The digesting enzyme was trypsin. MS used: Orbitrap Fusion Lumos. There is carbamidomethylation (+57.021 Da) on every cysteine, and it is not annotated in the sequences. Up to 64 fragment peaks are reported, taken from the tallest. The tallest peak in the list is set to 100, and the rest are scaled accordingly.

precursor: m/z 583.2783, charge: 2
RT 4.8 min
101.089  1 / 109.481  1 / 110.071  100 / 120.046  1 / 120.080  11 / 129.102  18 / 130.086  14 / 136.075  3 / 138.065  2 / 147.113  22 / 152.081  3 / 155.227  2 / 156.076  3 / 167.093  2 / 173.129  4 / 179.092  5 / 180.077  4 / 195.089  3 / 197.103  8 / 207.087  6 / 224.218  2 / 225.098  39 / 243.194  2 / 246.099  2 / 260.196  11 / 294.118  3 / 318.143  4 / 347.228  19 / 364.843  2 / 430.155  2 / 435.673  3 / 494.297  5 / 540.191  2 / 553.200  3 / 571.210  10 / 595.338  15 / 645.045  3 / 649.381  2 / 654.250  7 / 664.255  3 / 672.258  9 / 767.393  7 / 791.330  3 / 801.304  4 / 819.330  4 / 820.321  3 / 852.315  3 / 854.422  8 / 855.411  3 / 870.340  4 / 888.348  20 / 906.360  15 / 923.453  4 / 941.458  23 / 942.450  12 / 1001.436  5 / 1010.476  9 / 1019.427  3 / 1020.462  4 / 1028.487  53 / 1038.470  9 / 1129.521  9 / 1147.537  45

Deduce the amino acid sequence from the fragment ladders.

Precursor m/z 583.2783, charge 2+, neutral mass 1164.542 Da.

Stepping through the y ions from the C-terminus, beginning from water plus a proton (19.018):
y1 147.113: +128.095 = K
y2 260.196: +113.083 = L/I
y3 347.228: +87.032 = S
y4 494.297: +147.069 = F
y5 595.338: +101.041 = T
y7 767.393: +172.055 = a gap, perhaps D + G
y8 854.422: +87.029 = S
y9 941.458: +87.036 = S
y10 1028.487: +87.029 = S
Delta mass, final y ion to intact peptide (MH+): 137.06 = H

The b series goes from the N-terminus, and its starting value is a proton (1.007):
b2 225.098: +224.091 = a gap, perhaps H + S
b? 571.210: +346.112 = a gap, perhaps C(+57.02) + W
b? 672.258: +101.048 = T
b? 819.330: +147.072 = F
b? 906.360: +87.030 = S
What is left from the last b ion to MH+ less water: 241.18 = a gap, perhaps K + L/I

Partial sequence: HSSS[gap 172.055]TFSLK. L = Leu or Ile.

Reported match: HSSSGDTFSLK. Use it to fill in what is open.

GD weighs 172.048, for the gap of 172.055.
Total: 1164.541 Da calculated, 1164.542 Da from the precursor.

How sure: high
Annotated peaks: H immonium 110.07; y10 1028.49; b2 225.10; y9 941.46; y1 147.11; b9-H2O 888.35; y3 347.23; y1-H2O 129.10; y5 595.34; b9 906.36; y1-NH3 130.09; F immonium 120.08; y2 260.20; b6 571.21; b7 672.26; y10-H2O 1010.48; y8 854.42; a2 197.10; y7 767.39; b7-H2O 654.25; b2-H2O 207.09; y4 494.30; b10-H2O 1001.44; y9-H2O 923.45; b8 819.33; b6-H2O 553.20; a8 791.33; b3-H2O 294.12